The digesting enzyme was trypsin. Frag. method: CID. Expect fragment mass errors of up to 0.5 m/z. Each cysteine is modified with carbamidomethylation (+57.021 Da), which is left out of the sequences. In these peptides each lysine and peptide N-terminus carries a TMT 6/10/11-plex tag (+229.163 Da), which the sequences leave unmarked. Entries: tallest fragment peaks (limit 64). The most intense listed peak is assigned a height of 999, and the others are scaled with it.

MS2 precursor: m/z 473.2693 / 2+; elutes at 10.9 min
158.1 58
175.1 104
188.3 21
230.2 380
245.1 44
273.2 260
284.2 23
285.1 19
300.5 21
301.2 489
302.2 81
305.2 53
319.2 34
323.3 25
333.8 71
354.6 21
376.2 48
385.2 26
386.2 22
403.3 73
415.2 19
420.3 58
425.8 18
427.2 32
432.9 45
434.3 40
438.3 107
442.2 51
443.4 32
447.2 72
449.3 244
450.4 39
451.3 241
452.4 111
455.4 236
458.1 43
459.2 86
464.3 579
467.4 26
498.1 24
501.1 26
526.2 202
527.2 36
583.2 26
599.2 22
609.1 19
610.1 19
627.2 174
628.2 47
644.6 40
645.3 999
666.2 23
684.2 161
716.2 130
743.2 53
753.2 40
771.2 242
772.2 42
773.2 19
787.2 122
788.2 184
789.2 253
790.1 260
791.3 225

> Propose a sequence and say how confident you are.
APQTGSR
P(correct): 90%

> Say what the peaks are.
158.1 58 ?
175.1 104 y1
188.3 21 ?
230.2 380 ?
245.1 44 y2-NH3
273.2 260 a1
284.2 23 ?
285.1 19 ?
300.5 21 ?
301.2 489 b1
302.2 81 ?
305.2 53 ?
319.2 34 y3
323.3 25 ?
333.8 71 ?
354.6 21 ?
376.2 48 ?
385.2 26 ?
386.2 22 ?
403.3 73 ?
415.2 19 ?
420.3 58 ?
425.8 18 ?
427.2 32 ?
432.9 45 ?
434.3 40 ?
438.3 107 ?
442.2 51 ?
443.4 32 ?
447.2 72 ?
449.3 244 ?
450.4 39 ?
451.3 241 ?
452.4 111 ?
455.4 236 ?
458.1 43 ?
459.2 86 ?
464.3 579 prec-H2O++
467.4 26 ?
498.1 24 a3
501.1 26 ?
526.2 202 b3
527.2 36 b3 isotope
583.2 26 ?
599.2 22 ?
609.1 19 ?
610.1 19 ?
627.2 174 b4
628.2 47 ?
644.6 40 ?
645.3 999 y6
666.2 23 b5-H2O
684.2 161 b5
716.2 130 ?
743.2 53 ?
753.2 40 ?
771.2 242 b6
772.2 42 b6 isotope
773.2 19 ?
787.2 122 ?
788.2 184 ?
789.2 253 ?
790.1 260 ?
791.3 225 ?